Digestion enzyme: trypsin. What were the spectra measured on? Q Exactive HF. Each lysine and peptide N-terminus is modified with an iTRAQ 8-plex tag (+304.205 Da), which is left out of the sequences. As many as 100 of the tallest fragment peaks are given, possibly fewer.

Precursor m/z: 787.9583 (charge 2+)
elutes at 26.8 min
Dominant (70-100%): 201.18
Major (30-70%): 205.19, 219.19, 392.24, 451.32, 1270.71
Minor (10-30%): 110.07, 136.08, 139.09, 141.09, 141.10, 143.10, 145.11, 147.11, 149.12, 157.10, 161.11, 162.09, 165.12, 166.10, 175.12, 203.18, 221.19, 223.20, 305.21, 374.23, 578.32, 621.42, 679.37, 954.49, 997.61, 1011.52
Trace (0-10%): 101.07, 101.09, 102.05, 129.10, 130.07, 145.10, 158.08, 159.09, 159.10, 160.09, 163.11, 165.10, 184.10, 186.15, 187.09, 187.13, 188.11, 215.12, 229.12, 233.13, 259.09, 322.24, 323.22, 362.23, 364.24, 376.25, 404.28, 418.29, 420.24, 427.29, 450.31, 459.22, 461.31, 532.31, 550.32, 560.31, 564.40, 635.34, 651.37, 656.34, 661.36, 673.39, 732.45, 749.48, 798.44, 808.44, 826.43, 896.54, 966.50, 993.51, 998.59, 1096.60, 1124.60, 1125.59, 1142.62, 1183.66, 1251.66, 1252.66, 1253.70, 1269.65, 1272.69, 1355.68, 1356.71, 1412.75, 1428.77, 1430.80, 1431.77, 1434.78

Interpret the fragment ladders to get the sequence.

Precursor m/z = 787.9583, charge = 2+, neutral mass = 1573.902 Da.

y series (read from the C-terminus; start 19.018, water plus a proton):
y1 451.32: +432.30 = K(+304.21)
y2 564.40: +113.08 = L/I
y3 621.42: +57.02 = G
y4 749.48: +128.06 = Q
y5 896.54: +147.06 = F
y6 997.61: +101.07 = T
Remainder from the last y ion to MH+: 577.30 = a gap that fits S + W, after taking off the terminal +304.21 (order open)

From a start of one proton (1.007), the b ions read from the N-terminal end:
b1 392.24: +391.23 = S with the terminal +304.21
b2 578.32: +186.08 = W
b3 679.37: +101.05 = T
b4 826.43: +147.06 = F
b5 954.49: +128.06 = Q
b6 1011.52: +57.03 = G
b7 1124.60: +113.08 = L/I
Step from the final b ion to the whole peptide (MH+ - H2O): 432.30 = K(+304.21)

With a calculated mass of 1573.908 Da, SWTFQGLK is the matched peptide. The mass differences alone cannot distinguish L from I.

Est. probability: 0.99
Labelled peaks: 451.32 y1, 392.24 b1, 305.21 cleaved tag, 621.42 y3, 1011.52 b6, 578.32 b2, 679.37 b3, 954.49 b5, 997.61 y6, 661.36 b3-H2O, 826.43 b4, 1124.60 b7, 896.54 y5, 564.40 y2, 560.31 b2-H2O, 550.32 a2, 749.48 y4, 1183.66 y7, 732.45 y4-NH3, 101.07 imm. Q, 1096.60 a7, 159.09 imm. W, 798.44 a4, 808.44 b4-H2O, 651.37 a3, 993.51 b6-H2O, 364.24 a1